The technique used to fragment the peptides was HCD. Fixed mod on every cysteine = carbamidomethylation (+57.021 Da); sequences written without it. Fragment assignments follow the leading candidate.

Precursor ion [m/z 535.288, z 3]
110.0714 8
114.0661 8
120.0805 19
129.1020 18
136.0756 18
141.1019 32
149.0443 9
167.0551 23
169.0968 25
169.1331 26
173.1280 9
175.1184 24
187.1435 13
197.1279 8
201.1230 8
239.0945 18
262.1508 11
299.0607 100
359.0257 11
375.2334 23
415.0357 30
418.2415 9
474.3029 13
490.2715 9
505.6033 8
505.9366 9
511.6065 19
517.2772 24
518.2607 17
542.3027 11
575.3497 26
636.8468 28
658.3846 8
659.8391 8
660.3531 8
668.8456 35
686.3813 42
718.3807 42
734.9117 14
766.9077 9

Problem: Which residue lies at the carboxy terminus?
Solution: Arginine (R).

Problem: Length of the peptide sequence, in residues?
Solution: Residue count: 14.

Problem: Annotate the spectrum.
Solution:
- y1 +R, 175.1184
- y2 +S, 262.1508
- y3 +L, 375.2334
- y4 +V, 474.3029
- y5 +T, 575.3497
- y7²⁺ +LM(ox), 418.2415
- y11²⁺, 668.8456
- y12²⁺ +V, 718.3807
- y13²⁺ +P, 766.9077
- y13³⁺, 511.6065
- b2 +AP, 169.0968
- y6-CH4SO, 658.3846
- y11-CH4SO²⁺, 636.8468
- y11-H2O²⁺, 659.8391
- y12-CH4SO²⁺, 686.3813
- y13-CH4SO²⁺, 734.9117
- a2, 141.1019

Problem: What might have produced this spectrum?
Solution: APVSREELM(ox)TVLSR (prob. 0.99)